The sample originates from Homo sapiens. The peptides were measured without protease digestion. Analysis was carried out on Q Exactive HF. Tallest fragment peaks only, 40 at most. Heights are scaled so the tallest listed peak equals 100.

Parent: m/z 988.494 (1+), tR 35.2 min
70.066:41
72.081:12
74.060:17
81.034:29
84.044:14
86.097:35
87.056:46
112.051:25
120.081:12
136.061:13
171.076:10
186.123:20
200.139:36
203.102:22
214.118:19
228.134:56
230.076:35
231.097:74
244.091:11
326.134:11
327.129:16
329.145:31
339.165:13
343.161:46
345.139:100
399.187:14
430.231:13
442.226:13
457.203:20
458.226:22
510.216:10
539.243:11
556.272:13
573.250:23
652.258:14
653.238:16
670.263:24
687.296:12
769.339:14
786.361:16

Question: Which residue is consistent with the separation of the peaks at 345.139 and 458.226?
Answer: Peak-to-peak difference 113.087; matches leucine or isoleucine (L/I), residue mass 113.084.

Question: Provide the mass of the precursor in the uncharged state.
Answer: By the relation M = (m/z − 1.00728) × 1, M is 987.487 Da.

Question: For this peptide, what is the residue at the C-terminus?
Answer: Leucine or isoleucine, i.e. L/I.

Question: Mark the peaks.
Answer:
mz,ion
72.081,imm. V
74.060,a1
84.044,imm. E-H2O
86.097,imm. L/I
87.056,imm. N
203.102,a2
231.097,b2
329.145,internal DNV
343.161,internal NLD
345.139,b3
430.231,a4
442.226,internal LDNV
457.203,internal NLDN
458.226,b4
573.250,b5
670.263,b6-NH3
687.296,b6
769.339,b7-NH3
786.361,b7

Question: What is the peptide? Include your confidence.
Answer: TENLDNVAL (almost certain, 99%)

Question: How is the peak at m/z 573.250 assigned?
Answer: The peak at m/z 573.250 is assigned to b5, which represents the first 5 residues (TENLD), charge 1+.